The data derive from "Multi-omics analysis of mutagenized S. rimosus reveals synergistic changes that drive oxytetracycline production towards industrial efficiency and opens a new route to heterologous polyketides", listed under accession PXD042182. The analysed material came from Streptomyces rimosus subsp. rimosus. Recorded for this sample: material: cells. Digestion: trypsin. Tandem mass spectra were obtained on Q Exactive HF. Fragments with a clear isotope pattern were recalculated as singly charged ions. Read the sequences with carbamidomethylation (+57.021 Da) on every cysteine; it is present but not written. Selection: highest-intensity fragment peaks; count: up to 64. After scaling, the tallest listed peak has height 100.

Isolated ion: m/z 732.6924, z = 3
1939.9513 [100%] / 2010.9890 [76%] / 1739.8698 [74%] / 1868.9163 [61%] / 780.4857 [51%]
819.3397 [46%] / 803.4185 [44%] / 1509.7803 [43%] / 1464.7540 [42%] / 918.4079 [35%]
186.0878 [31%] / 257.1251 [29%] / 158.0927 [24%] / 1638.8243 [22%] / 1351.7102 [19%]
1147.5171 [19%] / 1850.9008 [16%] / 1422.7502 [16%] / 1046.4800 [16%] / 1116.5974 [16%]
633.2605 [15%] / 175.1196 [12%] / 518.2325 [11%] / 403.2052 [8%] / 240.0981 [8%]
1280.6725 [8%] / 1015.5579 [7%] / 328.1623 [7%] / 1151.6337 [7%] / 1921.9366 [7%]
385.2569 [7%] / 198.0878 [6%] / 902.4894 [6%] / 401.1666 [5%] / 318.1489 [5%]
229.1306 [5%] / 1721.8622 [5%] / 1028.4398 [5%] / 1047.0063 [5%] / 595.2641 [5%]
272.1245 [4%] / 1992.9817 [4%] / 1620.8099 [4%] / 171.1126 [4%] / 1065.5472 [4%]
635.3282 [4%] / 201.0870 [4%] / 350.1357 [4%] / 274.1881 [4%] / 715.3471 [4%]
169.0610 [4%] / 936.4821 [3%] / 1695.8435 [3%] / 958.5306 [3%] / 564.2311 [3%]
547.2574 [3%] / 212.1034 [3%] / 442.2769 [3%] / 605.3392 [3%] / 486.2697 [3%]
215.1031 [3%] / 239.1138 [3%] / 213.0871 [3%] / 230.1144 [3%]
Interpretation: NAAAETESAAEQAGDAPARPLR (confidence 99%)
Elemental formula: C89H146N30O35 | Calculated monoisotopic mass: 2195.0567 Da | Matched intensity: 65% | Bonds covered: 13 of 21 | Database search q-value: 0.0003 | Protein: NAD dependent epimerase/dehydratase family protein (SRIMR7_13510, A0ABY3YZY6) | Position in protein: 13-34 | Taxon: Streptomyces rimosus | Precursor neutral mass: 2195.055 Da
Explained peaks:
1939.9513 [100%] y19+ / 2010.9890 [76%] y20+ / 1739.8698 [74%] y17+ / 1868.9163 [61%] y18+ / 780.4857 [51%] y7+
819.3397 [46%] n/a / 803.4185 [44%] n/a / 1509.7803 [43%] y15+ / 1464.7540 [42%] n/a / 918.4079 [35%] n/a
186.0878 [31%] b2+ / 257.1251 [29%] b3+ / 158.0927 [24%] a2+ / 1638.8243 [22%] y16+ / 1351.7102 [19%] y13+
1147.5171 [19%] n/a / 1850.9008 [16%] y18-H2O+ / 1422.7502 [16%] y14+ / 1046.4800 [16%] n/a / 1116.5974 [16%] n/a
633.2605 [15%] n/a / 175.1196 [12%] y1+ / 518.2325 [11%] n/a / 403.2052 [8%] n/a / 240.0981 [8%] b3-NH3+
1280.6725 [8%] y12+ / 1015.5579 [7%] n/a / 328.1623 [7%] b4+ / 1151.6337 [7%] y11+ / 1921.9366 [7%] y19-H2O+
385.2569 [7%] y3+ / 198.0878 [6%] n/a / 902.4894 [6%] n/a / 401.1666 [5%] n/a / 318.1489 [5%] n/a
229.1306 [5%] a3+ / 1721.8622 [5%] y17-H2O+ / 1028.4398 [5%] n/a / 1047.0063 [5%] n/a / 595.2641 [5%] n/a
272.1245 [4%] internal AAE / 1992.9817 [4%] y20-H2O+ / 1620.8099 [4%] y16-H2O+ / 171.1126 [4%] n/a / 1065.5472 [4%] n/a
635.3282 [4%] n/a / 201.0870 [4%] internal AE / 350.1357 [4%] n/a / 274.1881 [4%] n/a / 715.3471 [4%] n/a
169.0610 [4%] b2-NH3+ / 936.4821 [3%] n/a / 1695.8435 [3%] n/a / 958.5306 [3%] n/a / 564.2311 [3%] n/a
547.2574 [3%] n/a / 212.1034 [3%] internal SAA-H2O / 442.2769 [3%] n/a / 605.3392 [3%] n/a / 486.2697 [3%] n/a
215.1031 [3%] n/a / 239.1138 [3%] b3-H2O+ / 213.0871 [3%] n/a / 230.1144 [3%] internal SAA